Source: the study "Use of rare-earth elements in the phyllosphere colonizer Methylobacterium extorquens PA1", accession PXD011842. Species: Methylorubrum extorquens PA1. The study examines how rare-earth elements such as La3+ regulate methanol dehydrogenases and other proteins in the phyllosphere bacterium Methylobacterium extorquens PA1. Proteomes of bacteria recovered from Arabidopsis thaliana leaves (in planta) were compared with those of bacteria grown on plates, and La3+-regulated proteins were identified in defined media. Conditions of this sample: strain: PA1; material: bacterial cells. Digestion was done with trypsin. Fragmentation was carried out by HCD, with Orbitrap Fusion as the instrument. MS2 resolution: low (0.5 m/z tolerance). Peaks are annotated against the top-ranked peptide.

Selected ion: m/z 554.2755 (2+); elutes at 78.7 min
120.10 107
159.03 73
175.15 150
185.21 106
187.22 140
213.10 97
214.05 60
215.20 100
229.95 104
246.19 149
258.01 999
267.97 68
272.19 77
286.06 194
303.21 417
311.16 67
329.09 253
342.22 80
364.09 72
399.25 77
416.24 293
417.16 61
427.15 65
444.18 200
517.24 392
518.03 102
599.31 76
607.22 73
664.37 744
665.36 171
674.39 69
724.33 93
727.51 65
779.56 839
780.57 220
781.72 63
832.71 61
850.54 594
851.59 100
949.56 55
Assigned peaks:
120.10: imm. F
159.03: b1
175.15: y1
246.19: y2
258.01: b2
286.06: y3-NH3
303.21: y3
311.16: b3-H2O
329.09: b3
399.25: y4-NH3
416.24: y4
417.16: y4 13C
427.15: b4-NH3
444.18: b4
517.24: y5
664.37: y6
665.36: y6 13C
674.39: b6-H2O
779.56: y7
780.57: y7 13C
850.54: y8
851.59: y8 13C
949.56: y9
Ranked matches:
1) [+43.0058]-DVADFTLGAR | fairly high
PTMs: carbamylation on the N-terminus
Molecular formula: C47H74N14O17
Calculated monoisotopic mass: 1106.5356 Da
Precursor mass error: +0.7 ppm
Backbone bonds with an ion: 9 of 9
From protein: Probable cytosol aminopeptidase (pepA, A9VXD6)
Measured neutral mass: 1106.536 Da
Order not fixed by the main ion series: none